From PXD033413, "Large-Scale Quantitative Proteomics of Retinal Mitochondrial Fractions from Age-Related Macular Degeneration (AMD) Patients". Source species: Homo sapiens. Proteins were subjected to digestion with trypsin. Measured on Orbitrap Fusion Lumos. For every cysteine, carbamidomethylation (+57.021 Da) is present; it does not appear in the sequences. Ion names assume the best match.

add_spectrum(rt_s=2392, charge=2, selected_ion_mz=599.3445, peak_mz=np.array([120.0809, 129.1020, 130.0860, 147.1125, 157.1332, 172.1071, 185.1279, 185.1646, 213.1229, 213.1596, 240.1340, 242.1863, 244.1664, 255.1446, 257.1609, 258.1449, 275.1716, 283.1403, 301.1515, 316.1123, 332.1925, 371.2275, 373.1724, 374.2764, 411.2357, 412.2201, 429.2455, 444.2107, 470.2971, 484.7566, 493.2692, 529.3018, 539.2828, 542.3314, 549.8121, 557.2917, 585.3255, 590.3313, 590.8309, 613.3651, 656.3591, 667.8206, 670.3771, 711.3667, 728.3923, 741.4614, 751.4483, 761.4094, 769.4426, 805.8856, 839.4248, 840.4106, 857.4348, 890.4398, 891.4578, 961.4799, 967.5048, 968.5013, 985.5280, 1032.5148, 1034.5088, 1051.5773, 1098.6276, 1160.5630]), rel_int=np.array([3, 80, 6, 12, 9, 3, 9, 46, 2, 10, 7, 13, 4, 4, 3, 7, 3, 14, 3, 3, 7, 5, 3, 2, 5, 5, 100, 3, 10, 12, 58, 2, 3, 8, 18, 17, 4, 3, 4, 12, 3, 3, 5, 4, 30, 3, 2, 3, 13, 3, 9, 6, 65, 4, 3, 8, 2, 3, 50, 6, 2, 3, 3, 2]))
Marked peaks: 129.1020: y1-H2O, 130.0860: y1-NH3, 147.1125: y1, 157.1332: AL-CO internal, 185.1279: AL internal, 185.1646: a2, 213.1596: b2, 242.1863: LK internal, 257.1609: y2-H2O, 258.1449: y2-NH3, 275.1716: y2, 283.1403: PGQ internal, 316.1123: EDA internal, 332.1925: y3, 371.2275: LKE internal, 373.1724: KED internal, 411.2357: y4-H2O, 412.2201: y4-NH3, 429.2455: y4, 444.2107: KEDA internal, 470.2971: b4, 484.7566: y9-NH3²⁺, 493.2692: y9²⁺, 542.3314: y5, 549.8121: y10²⁺, 585.3255: b5, 590.8309: prec-NH3²⁺, 613.3651: y6, 656.3591: b6, 711.3667: y7-NH3, 728.3923: y7, 769.4426: b7, 839.4248: y8-H2O, 840.4106: y8-NH3, 857.4348: y8, 968.5013: y9-NH3, 985.5280: y9, 1051.5773: b10
Assignment: VLKEDALPGQK, probability 0.99
Modified residues: none
Matched intensity: 86%
Cleavages seen: 10 of 10
Precursor neutral mass: 1196.674 Da
Stretches of unproven order: none